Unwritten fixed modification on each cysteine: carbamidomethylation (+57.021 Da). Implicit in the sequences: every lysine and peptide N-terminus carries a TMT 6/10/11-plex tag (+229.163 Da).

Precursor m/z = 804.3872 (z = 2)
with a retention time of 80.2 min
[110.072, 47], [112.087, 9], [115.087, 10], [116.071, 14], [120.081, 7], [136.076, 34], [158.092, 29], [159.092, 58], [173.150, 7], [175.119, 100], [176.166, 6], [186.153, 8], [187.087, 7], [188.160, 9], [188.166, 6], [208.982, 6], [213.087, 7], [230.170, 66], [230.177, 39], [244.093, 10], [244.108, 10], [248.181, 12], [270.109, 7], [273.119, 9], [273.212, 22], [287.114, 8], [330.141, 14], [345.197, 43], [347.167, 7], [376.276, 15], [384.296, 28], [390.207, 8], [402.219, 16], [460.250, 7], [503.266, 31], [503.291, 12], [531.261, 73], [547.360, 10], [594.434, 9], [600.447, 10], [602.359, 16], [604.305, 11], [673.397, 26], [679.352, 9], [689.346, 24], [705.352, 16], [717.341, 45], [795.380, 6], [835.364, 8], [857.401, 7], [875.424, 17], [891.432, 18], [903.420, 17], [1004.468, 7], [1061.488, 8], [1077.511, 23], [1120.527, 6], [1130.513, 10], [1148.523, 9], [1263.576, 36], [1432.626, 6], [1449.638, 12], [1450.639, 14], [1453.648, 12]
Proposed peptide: DGEWWTGSIGDR
Probability correct: 0.99
Other contenders: -
Formula: C68[13C]4H103N18[15N]O23
Monoisotopic mass: 1606.7579 Da
Intensity explained: 60%
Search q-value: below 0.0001
Order not shown by the fragments: G10-D11
Interpreted peaks: immonium R-NH3 at 112.087 | y_1-NH3 at 158.092 | immonium W at 159.092 | y_1 at 175.119 | intact tag at 230.170 | y_2-NH3 at 273.119 | y_3-NH3 at 330.141 | b_1 at 345.197 | y_3 at 347.167 | b_2 at 402.219 | y_4 at 460.250 | a_3 at 503.266 | b_3 at 531.261 | y_6 at 604.305 | a_4 at 689.346 | y_7 at 705.352 | b_4 at 717.341 | parent-H2O++ at 795.380 | a_5 at 875.424 | y_8 at 891.432 | b_5 at 903.420 | b_6 at 1004.468 | b_7 at 1061.488 | y_9 at 1077.511 | a_8 at 1120.527 | b_8-H2O at 1130.513 | b_8 at 1148.523 | y_11 at 1263.576

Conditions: Sample: Homo sapiens. Experimental condition: run type: fraction series; material: cells; fraction: 3. Proteins were cut into peptides with trypsin. Instrument and fragmentation method: Q Exactive HF, HCD.